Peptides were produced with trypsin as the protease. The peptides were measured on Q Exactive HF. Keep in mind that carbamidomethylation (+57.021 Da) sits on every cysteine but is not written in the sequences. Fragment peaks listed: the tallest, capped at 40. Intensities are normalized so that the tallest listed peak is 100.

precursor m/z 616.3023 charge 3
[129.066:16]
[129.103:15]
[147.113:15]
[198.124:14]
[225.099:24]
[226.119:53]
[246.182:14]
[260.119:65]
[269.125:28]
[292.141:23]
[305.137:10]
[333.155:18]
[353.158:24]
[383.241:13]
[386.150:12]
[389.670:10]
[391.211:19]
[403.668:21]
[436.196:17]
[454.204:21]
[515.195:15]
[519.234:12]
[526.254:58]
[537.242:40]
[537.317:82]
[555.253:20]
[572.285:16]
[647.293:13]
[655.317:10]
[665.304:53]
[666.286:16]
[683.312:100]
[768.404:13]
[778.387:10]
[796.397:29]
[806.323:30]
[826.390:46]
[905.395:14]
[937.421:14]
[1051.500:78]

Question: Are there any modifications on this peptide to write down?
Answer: No modifications to list.

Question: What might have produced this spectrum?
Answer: {"HSQTTQIPQCEPGHVK": "confident, 99%"}

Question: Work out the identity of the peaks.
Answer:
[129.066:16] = unknown
[129.103:15] = y1-H2O
[147.113:15] = y1
[198.124:14] = PQ-CO internal
[225.099:24] = b2
[226.119:53] = PQ internal
[246.182:14] = y2
[260.119:65] = unknown
[269.125:28] = b5-H2O^2
[292.141:23] = PGH internal
[305.137:10] = unknown
[333.155:18] = b6-H2O^2
[353.158:24] = b3
[383.241:13] = y3
[386.150:12] = PQC internal
[389.670:10] = unknown
[391.211:19] = PGHV internal
[403.668:21] = unknown
[436.196:17] = b4-H2O
[454.204:21] = b4
[515.195:15] = PQCE internal
[519.234:12] = unknown
[526.254:58] = y9^2
[537.242:40] = b5-H2O
[537.317:82] = y5
[555.253:20] = b5
[572.285:16] = unknown
[647.293:13] = unknown
[655.317:10] = a6
[665.304:53] = b6-H2O
[666.286:16] = b6-NH3
[683.312:100] = b6
[768.404:13] = a7
[778.387:10] = b7-H2O
[796.397:29] = b7
[806.323:30] = unknown
[826.390:46] = y7
[905.395:14] = unknown
[937.421:14] = y8-NH3
[1051.500:78] = y9

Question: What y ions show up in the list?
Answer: y1, y2, y3, y5, y7 and y9.